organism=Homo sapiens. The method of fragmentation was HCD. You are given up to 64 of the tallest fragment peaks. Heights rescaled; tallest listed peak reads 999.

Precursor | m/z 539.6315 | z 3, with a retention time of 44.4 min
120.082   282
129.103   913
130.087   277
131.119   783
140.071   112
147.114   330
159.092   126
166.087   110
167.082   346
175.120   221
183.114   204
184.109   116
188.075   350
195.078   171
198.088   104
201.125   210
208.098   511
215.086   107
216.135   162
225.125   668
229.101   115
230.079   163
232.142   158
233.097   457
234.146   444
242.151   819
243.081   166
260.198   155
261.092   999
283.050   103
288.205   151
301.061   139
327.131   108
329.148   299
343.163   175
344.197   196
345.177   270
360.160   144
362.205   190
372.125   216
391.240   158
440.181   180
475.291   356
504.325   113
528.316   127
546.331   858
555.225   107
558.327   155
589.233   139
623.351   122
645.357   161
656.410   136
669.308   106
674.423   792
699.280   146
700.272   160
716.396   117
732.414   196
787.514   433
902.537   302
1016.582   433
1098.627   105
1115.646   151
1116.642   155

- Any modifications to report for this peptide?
  No, nothing to report.

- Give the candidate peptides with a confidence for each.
  LQMEVNDIKKALQS 0.95

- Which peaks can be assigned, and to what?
  b2-NH3 = 225.125; b2 = 242.151; internal VND = 329.148; internal EVN = 343.163; internal MEV = 360.160; y5-H2O = 528.316; y5 = 546.331; y10^2 = 558.327; y6-H2O = 656.410; y6 = 674.423; y7 = 787.514; y8 = 902.537; y9 = 1016.582; y10-NH3 = 1098.627; y10 = 1115.646; y10+i = 1116.642

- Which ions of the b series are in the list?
  b2.

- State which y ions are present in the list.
  y5, y6, y7, y8, y9 and y10.

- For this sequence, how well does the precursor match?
  Calculated m/z 539.6274 implies an error of +7.6 ppm.